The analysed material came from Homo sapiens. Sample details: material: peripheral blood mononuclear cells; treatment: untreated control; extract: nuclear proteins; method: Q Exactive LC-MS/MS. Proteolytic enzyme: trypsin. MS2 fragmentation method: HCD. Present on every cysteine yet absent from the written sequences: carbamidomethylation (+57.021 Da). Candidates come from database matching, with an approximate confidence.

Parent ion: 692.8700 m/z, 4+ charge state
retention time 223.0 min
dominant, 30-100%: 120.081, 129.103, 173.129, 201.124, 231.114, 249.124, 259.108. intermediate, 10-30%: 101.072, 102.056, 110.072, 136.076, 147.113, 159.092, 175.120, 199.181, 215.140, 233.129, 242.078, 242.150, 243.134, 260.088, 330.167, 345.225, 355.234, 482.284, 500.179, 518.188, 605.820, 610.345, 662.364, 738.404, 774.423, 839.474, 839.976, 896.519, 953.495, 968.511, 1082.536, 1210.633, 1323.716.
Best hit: EFGDSLSLEILQIIKESQQQHGLR [strong]
Mods: none
Molecular formula: C121H198N34O40
Precursor error: +0.2 ppm
Species: Homo sapiens
Order not fixed by the main ion series: E1-I10, L11-I13, S17-Q18, G22-L23
Peaks accounted for: 175.120 = y(1)+, 345.225 = y(3)+, 482.284 = y(4)+, 610.345 = y(5)+, 738.404 = y(6)+, 953.495 = y(8)+, 1082.536 = y(9)+, 1210.633 = y(10)+, 605.820 = y(10)++, 1323.716 = y(11)+, 662.364 = y(11)++, 839.474 = y(14)++, 774.423 = y(13)-NH3++, 259.108 = b(2)-H2O+, 518.188 = b(5)-H2O+, 102.056 = a(1)+, 249.124 = a(2)+, 173.129 = SL-CO internal, 201.124 = SL internal, 215.140 = LE-CO internal, 242.078 = GDS-H2O internal, 242.150 = LQ internal, 243.134 = LE internal, 260.088 = GDS internal, 330.167 = SLE internal, 355.234 = ILQ internal, 101.072 = imm Q, 110.072 = imm H, 120.081 = imm F, 839.976 = y(14)++ 13C